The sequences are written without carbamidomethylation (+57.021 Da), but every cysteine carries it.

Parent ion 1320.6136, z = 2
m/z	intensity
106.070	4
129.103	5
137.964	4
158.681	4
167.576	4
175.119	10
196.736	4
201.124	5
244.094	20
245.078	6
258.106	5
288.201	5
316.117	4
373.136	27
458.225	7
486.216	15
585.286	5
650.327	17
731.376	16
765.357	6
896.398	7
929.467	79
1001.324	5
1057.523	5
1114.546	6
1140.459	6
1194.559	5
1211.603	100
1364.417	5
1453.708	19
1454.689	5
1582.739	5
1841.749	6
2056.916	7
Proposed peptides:
#1 DEAGIVSQEEQGGQPGQPTGQEELR selected as M+1 | 85%
Calculated monoisotopic mass: 2638.2107 Da
Matched intensity: 73%
Bond coverage: 13 of 24
Species: Homo sapiens
Neutral mass: 2639.213 Da (M+1 peak)
Order not shown by the fragments: D1-E2, S7-Q11, G12-Q14, P18-T19, G20-E23
Peaks accounted for: 175.119: y1, 245.078: b2, 258.106: int(QE), 288.201: y2, 316.117: b3, 373.136: b4, 458.225: a5, 486.216: b5, 585.286: b6, 731.376: y6, 929.467: y8, 1057.523: y9, 1114.546: y10, 1194.559: y11-NH3, 1211.603: y11, 1453.708: y14

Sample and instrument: The sample was prepared from Homo sapiens. The sample: material: kidney tissue; method: LC-MS/MS, Q Exactive HF. The digest was prepared with trypsin. Fragment ions were generated by HCD.